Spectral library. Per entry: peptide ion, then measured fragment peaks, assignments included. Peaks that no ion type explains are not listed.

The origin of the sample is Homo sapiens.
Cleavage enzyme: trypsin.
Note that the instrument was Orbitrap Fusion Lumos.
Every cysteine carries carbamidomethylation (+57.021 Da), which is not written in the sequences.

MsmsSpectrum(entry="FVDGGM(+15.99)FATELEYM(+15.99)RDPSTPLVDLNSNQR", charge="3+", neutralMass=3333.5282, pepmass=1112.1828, mz=[120.081,211.144,219.149,230.077,247.144,362.171,377.113,504.253,578.310,618.297,623.251,720.879,731.381,846.408,856.439,945.478,979.492,979.993,1011.491,1044.013,1044.515,1058.562,1076.013,1100.556,1132.558,1155.615,1197.077,1197.577,1215.601,1247.601,1251.121,1251.622,1256.660,1283.120,1324.657,1325.155,1356.656,1357.154,1440.748,1512.708,1513.210,1544.709,1545.208], intensity=[55,6,100,9,27,8,15,15,16,8,9,7,42,24,8,14,8,12,17,8,13,9,19,11,18,63,13,26,20,36,13,29,10,27,11,26,21,42,36,22,52,21,54], assignment=["imm(F)","int(PL)","a(2)","int(DGG)","b(2)","b(3)","int(DGGM(+15.99))","y(4)","y(10)++","y(5)","b(6)","y(13)++","y(6)","y(7)","y(15)++","y(8)","y(17)-CH4SO++","y(17)-CH4SO++ isotope","y(17)++","y(18)-CH4SO++","y(18)-CH4SO++ isotope","y(9)","y(18)++","y(19)-CH4SO++","y(19)++","y(10)","y(20)++","y(20)++ isotope","y(21)-CH4SO++","y(21)++","y(22)-CH4SO++","y(22)-CH4SO++ isotope","y(11)","y(22)++","y(23)-CH4SO++","y(23)-CH4SO++ isotope","y(23)++","y(23)++ isotope","y(13)","y(27)-CH4SO++","y(27)-CH4SO++ isotope","y(27)++","y(27)++ isotope"])
Confidence: 99%